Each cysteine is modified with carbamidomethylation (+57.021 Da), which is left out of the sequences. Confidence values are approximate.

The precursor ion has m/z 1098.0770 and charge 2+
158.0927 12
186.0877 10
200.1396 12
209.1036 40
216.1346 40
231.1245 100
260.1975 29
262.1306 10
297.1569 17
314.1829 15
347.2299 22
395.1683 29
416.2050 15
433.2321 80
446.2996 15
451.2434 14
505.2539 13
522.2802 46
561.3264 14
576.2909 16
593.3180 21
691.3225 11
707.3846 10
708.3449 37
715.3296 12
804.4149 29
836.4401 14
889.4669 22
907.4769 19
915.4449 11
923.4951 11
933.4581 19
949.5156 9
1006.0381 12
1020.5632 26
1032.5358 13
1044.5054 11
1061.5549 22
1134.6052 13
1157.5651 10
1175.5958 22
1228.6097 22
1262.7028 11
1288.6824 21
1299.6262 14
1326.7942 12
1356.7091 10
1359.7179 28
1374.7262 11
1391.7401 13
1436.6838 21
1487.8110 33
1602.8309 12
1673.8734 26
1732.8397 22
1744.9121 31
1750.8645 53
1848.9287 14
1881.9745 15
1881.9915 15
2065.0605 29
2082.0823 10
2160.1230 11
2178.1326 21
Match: NAKHAADKALNKEGGEDVSKL
Certainty: very high, 99%
Calculated mass: 2194.1342 Da
Precursor mass error: +2.4 ppm
Explained intensity: 69%
Backbone bonds with an ion: 17 of 20
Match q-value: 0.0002
Source protein: Probable elongation factor 1-beta/1-delta 2 (eef-1B.2, Q9U2H9)
Protein positions: 62-82
Species: Caenorhabditis elegans
Cleavage: one end was not made by the enzyme
Residues whose order the peaks leave open: N1-A2, G14-E16
Identified fragments: 260.1975 [y2], 347.2299 [y3], 446.2996 [y4], 561.3264 [y5], 804.4149 [y8], 933.4581 [y9], 1061.5549 [y10], 1175.5958 [y11], 1288.6824 [y12], 1359.7179 [y13], 1487.8110 [y14], 1602.8309 [y15], 1673.8734 [y16], 1744.9121 [y17], 1881.9745 [y18], 186.0877 [b2], 314.1829 [b3], 451.2434 [b4], 522.2802 [b5], 593.3180 [b6], 708.3449 [b7], 836.4401 [b8], 907.4769 [b9], 1020.5632 [b10], 1134.6052 [b11], 1262.7028 [b12], 1391.7401 [b13], 1848.9287 [b18], 1032.5358 [b20^2], 915.4449 [y9-18], 297.1569 [b3-17], 433.2321 [b4-18], 505.2539 [b5-17], 576.2909 [b6-17], 691.3225 [b7-17], 889.4669 [b9-18], 1374.7262 [b13-17], 1732.8397 [b17-17], 158.0927 [a2], 200.1396 [internal AK], 209.1036 [internal HA], 216.1346 [internal SK], 395.1683 [internal HAAD]

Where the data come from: Biological source: Caenorhabditis elegans. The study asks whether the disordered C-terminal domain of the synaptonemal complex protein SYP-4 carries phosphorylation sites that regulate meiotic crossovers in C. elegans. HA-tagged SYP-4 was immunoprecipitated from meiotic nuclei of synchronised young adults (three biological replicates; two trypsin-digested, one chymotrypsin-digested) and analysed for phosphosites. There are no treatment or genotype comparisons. Conditions of this sample: strain: syp-4::ha(ie29); gfp::cosa-1(meIs8); genotype: HA-tagged SYP-4, GFP-tagged COSA-1; material: meiotic nuclei from germline; time: young adult (48 hours after L1); medium: peptone-enriched nematode growth medium with E. coli OP50; treatment: bait: anti-HA antibody (SYP-4::HA); extract: anti-HA immunoprecipitation, in-gel digestion. Proteins were proteolysed with chymotrypsin.